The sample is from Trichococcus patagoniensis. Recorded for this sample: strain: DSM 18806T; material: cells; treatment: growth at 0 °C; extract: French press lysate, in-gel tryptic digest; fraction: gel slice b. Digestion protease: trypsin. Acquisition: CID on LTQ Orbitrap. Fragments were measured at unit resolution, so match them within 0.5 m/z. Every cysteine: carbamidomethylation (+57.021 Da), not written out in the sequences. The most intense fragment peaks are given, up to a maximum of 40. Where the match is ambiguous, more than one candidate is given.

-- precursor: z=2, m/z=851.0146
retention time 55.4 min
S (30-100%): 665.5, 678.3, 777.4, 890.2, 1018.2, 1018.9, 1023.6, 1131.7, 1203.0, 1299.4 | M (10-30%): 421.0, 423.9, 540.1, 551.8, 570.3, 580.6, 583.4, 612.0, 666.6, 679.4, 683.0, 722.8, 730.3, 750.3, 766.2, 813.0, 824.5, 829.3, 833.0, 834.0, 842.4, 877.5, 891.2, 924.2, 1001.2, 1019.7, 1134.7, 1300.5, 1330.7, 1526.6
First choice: GLSLQAIKLVFENLR - 0.99
PTMs: none
Mass error: +9.5 ppm
Backbone bonds with an ion: 11 of 14
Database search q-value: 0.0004
Source protein: Aldehyde-alcohol dehydrogenase (C8U37_1337, A0A2T5I843)
Location: 681-695
Taxon: Trichococcus patagoniensis
Neutral mass: 1700.015 Da
Peak assignments: y5+ at 678.3; y6+ at 777.4; y7+ at 890.2; y8+ at 1018.2; y9+ at 1131.7; y10+ at 1203.0; y11+ at 1330.7; y12++ at 722.8; y13++ at 766.2; b6+ at 570.3; b10+ at 1023.6; b12+ at 1299.4; b14+ at 1526.6; y5+ iso1 at 679.4; y7+ iso1 at 891.2; b12+ iso1 at 1300.5